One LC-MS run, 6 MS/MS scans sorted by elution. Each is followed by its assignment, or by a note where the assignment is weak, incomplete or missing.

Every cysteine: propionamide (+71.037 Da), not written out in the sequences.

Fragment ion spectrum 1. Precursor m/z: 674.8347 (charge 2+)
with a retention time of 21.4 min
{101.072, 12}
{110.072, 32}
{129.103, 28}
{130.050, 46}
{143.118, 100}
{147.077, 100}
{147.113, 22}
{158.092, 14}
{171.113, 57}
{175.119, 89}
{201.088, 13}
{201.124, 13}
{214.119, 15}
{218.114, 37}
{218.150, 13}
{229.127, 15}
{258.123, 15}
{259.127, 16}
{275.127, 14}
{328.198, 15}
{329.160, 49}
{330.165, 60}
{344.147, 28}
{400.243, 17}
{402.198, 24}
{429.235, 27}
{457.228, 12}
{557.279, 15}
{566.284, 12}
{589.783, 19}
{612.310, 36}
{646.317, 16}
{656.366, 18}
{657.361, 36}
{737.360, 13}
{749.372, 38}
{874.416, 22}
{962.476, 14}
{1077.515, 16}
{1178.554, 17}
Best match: unknown

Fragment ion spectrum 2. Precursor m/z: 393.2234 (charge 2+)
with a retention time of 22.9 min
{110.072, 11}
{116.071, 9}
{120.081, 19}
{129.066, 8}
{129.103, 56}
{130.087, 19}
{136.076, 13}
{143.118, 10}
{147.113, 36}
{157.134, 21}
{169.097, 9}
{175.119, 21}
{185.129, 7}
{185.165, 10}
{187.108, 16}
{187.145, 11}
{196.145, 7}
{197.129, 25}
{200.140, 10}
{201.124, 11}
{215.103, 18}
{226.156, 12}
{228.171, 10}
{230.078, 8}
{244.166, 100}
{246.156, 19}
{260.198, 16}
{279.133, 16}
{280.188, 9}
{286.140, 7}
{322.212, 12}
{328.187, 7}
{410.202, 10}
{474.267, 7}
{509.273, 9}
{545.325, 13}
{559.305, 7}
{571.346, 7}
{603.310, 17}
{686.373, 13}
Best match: VDVLDPK, more likely than not, 80%; else something unlisted, less likely, 20%
Matched peaks: 147.113 is y1, 244.166 is y2, 571.346 is y5, 686.373 is y6, 215.103 is b2, 129.103 is y1-H2O, 130.087 is y1-NH3, 226.156 is y2-H2O, 187.108 is a2, 328.187 is internal DVL

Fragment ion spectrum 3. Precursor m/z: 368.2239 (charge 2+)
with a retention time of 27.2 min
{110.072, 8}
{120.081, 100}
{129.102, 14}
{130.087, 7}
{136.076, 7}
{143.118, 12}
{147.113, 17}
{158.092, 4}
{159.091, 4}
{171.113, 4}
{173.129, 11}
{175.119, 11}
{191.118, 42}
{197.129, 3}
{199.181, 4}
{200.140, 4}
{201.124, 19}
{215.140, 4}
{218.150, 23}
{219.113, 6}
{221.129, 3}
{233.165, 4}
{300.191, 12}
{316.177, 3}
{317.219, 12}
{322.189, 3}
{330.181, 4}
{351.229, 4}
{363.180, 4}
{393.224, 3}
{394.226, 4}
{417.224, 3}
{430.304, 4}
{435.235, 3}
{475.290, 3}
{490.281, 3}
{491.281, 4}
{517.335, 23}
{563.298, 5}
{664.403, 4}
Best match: AFSLVAK, almost certain, 98%
Matched peaks: 147.113 is y1, 218.150 is y2, 317.219 is y3, 430.304 is y4, 517.335 is y5, 664.403 is y6, 219.113 is b2, 129.102 is y1-H2O, 130.087 is y1-NH3, 200.140 is y2-H2O, 201.124 is y2-NH3, 300.191 is y3-NH3, 191.118 is a2, 143.118 is internal VA-CO, 171.113 is internal VA, 120.081 is immonium F

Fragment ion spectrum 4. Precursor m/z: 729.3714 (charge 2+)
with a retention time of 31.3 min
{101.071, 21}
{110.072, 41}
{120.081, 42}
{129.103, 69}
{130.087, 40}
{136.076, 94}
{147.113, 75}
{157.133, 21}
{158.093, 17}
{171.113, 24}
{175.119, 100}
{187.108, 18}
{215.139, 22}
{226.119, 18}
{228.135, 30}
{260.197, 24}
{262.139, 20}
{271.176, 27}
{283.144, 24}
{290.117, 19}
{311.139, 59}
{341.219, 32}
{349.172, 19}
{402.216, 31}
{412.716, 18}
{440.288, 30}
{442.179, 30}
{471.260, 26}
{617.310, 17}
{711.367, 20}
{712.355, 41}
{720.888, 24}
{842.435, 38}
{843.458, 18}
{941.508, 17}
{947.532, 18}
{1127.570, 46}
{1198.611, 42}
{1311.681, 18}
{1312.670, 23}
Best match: unassigned

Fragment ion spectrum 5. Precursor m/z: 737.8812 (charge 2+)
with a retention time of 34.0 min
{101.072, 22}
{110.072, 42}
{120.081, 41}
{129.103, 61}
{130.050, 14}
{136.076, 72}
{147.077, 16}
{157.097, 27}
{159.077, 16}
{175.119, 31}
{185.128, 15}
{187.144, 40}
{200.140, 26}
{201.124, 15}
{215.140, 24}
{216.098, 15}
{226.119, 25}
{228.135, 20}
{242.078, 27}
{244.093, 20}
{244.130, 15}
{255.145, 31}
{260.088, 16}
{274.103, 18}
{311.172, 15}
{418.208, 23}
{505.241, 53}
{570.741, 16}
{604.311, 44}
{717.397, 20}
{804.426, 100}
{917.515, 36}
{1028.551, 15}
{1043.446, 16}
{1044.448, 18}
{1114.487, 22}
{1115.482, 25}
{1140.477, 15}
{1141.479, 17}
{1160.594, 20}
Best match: unassigned

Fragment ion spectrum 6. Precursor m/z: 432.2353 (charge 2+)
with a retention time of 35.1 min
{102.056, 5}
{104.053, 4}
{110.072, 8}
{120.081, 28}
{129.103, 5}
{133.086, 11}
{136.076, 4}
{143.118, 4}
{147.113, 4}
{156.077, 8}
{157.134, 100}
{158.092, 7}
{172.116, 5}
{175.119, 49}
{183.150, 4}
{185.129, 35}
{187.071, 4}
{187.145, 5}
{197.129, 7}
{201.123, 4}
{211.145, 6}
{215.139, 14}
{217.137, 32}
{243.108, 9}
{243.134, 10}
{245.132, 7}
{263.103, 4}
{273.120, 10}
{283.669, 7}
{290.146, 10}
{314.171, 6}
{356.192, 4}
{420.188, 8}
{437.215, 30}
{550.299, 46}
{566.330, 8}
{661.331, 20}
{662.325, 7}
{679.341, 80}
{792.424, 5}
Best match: AIEEFVR, more likely than not, 65%; else something unlisted, less likely, 35%
Matched peaks: 175.119 is y1, 550.299 is y4, 679.341 is y5, 792.424 is y6, 185.129 is b2, 314.171 is b3, 158.092 is y1-NH3, 661.331 is y5-H2O, 157.134 is a2, 215.139 is internal IE-CO, 243.134 is internal IE, 102.056 is immonium E, 120.081 is immonium F

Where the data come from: Protein digestion was performed with trypsin. Data were collected on Q Exactive.